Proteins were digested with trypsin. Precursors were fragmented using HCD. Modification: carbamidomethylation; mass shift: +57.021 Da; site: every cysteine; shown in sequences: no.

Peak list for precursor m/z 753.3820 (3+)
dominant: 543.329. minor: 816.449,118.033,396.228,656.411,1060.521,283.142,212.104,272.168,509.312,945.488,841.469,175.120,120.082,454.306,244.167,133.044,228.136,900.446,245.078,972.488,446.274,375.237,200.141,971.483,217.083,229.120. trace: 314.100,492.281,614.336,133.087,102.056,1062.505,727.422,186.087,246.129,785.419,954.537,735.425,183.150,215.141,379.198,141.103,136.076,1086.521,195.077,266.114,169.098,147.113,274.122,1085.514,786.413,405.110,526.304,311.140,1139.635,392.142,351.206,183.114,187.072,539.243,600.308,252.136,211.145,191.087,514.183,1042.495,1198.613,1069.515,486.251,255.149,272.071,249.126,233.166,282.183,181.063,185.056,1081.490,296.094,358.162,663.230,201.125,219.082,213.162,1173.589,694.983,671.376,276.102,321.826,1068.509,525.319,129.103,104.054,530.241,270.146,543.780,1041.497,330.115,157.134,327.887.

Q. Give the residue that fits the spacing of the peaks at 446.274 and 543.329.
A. Measured gap 97.055 versus residue mass 97.053: a match to proline (P).

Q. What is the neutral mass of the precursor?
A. Computed: 2257.124 Da. Method: (m/z − 1.00728) × 3.

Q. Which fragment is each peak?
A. y1 at 175.120, y3 at 375.237, y4 at 446.274, y5 at 543.329, y5^2+ at 272.168, y6 at 656.411, y7 at 816.449, y8 at 945.488, y9 at 1060.521, y10 at 1173.589, b2 at 212.104, b3 at 283.142, b4 at 396.228, b5 at 509.312, b7 at 785.419, b8 at 900.446, b9 at 971.483, b10 at 1085.514, b11 at 1198.613, y5-H2O at 525.319, y5-NH3 at 526.304, y9-H2O at 1042.495, b2-NH3 at 195.077, b3-NH3 at 266.114, b4-NH3 at 379.198, b5-NH3 at 492.281, b10-NH3 at 1068.509, a3 at 255.149, internal PA-CO at 141.103, internal PA at 169.098, internal TV-H2O at 183.114, internal IP-CO at 183.150, internal AN at 186.087, internal DA at 187.072, internal NL-CO at 200.141, internal TV at 201.125, internal IP at 211.145, internal ED-CO at 217.083, internal NL at 228.136, internal LD at 229.120, internal ED at 245.078, internal CI-CO at 246.129, internal PAT-H2O at 252.136, internal PAT at 270.146, internal CI at 274.122, internal PAI at 282.183, internal LDE at 358.162, internal DEC at 405.110, internal PAIIFE at 671.376, imm(E) at 102.056, imm(F) at 120.082, imm(C(cam)) at 133.044, b9 isotope at 972.488, b10-NH3 isotope at 1069.515, b10 isotope at 1086.521

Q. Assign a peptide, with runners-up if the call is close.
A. NPAIIFEDANLDECIPATVR
ID confidence: very high
Lower-ranked matches: none

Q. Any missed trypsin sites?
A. No missed sites.

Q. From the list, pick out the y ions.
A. y1, y3, y4, y5, y6, y7, y8, y9 and y10.

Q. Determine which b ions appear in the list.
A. b2, b3, b4, b5, b7, b8, b9, b10 and b11.

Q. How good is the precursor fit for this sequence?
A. Calculated m/z 753.3756 implies an error of +8.5 ppm.